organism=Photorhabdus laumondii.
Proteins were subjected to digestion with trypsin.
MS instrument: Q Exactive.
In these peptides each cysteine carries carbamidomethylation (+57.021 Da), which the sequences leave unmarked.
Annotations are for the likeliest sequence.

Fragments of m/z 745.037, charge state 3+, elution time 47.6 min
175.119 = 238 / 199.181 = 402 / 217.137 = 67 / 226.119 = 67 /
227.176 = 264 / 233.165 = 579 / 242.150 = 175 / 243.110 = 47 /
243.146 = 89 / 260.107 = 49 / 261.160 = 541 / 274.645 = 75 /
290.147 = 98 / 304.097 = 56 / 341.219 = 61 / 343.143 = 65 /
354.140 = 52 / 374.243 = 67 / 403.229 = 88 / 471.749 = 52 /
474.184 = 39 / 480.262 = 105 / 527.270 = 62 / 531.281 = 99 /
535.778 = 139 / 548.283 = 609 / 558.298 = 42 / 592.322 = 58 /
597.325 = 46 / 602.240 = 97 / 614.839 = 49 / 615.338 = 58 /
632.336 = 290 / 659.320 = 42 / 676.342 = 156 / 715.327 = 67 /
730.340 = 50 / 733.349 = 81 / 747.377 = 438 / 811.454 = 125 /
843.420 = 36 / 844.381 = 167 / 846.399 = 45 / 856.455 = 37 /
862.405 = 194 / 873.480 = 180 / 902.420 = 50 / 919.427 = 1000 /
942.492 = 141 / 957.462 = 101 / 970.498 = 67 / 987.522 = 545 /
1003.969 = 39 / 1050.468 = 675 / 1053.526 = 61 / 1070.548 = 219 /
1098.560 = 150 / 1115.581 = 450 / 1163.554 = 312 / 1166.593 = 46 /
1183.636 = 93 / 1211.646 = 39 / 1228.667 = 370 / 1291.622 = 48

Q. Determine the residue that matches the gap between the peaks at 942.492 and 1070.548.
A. That is a gap of 128.056, so it matches glutamine (Q) (residue mass 128.059).

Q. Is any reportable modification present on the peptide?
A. No, nothing to report.

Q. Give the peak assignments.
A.
* 175.119 = y1
* 199.181 = a2
* 226.119 = y3^2+
* 227.176 = b2
* 242.150 = QL internal
* 243.146 = NK internal
* 260.107 = MQ internal
* 274.645 = y4^2+
* 304.097 = MGD internal
* 341.219 = b3
* 343.143 = PMN internal
* 471.749 = b8^2+
* 474.184 = PMNM internal
* 527.270 = b9-NH3^2+
* 535.778 = b9^2+
* 548.283 = y4
* 592.322 = b10^2+
* 602.240 = PMNMQ internal
* 659.320 = y5-NH3
* 676.342 = y5
* 715.327 = PMNMQL internal
* 747.377 = y6
* 811.454 = b7
* 843.420 = b15^2+
* 862.405 = y7
* 919.427 = y8
* 942.492 = b8
* 1003.969 = y17^2+
* 1050.468 = y9
* 1053.526 = b9-NH3
* 1070.548 = b9
* 1163.554 = y10
* 1183.636 = b10
* 1291.622 = y11

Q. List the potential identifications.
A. ILNKPMNMQLMGDAQPFER
How sure: 0.99
Also possible: none

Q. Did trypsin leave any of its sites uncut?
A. It has none.

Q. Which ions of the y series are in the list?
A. y1, y3, y4, y5, y6, y7, y8, y9, y10, y11 and y17.

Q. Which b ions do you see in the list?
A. b2, b3, b7, b8, b9, b10 and b15.